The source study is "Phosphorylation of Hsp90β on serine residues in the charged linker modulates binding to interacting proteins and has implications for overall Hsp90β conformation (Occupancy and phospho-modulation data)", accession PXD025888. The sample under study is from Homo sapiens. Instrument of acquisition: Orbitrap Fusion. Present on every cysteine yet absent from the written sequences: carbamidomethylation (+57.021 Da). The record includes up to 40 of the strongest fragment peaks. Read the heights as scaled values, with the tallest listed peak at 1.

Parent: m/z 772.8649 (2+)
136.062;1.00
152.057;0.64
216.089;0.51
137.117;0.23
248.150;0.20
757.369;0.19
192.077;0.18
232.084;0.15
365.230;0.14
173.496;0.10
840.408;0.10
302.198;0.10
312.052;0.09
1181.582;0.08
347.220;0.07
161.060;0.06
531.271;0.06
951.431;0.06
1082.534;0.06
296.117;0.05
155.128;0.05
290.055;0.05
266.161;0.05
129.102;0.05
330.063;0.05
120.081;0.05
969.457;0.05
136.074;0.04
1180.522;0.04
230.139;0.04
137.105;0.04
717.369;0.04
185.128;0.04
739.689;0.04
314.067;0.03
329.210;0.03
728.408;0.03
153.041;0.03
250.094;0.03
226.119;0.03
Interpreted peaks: 155.128 (y(1) +K[Label:13C(6)15N(2)]), 302.198 (y(2) +F), 531.271 (y(4) +ND), 757.369 (y(6) +PE), 1180.522 (y(9) +IET[Phospho]), 266.161 (b(2) +EK[Label:13C(6)15N(2)]), 365.230 (b(3) +V), 137.117 (y(1)-H2O), 840.408 (y(7)-H3PO4), 969.457 (y(8)-H3PO4), 1082.534 (y(9)-H3PO4), 248.150 (b(2)-H2O), 347.220 (b(3)-H2O), 120.081 (imm(F))
Peptide: EK[Label:13C(6)15N(2)]VIET[Phospho]PENDFK[Label:13C(6)15N(2)] (0.99)
Modifications: a heavy SILAC label on K2, phosphorylation on T6 and a heavy SILAC label on K12 | Theoretical neutral mass: 1543.7142 Da | Explained intensity: 28% | Cleavages seen: 6 of 11 | Observed mass: 1543.715 Da | Order not shown by the fragments: E1-K2, I4-T6, P7-E8, N9-D10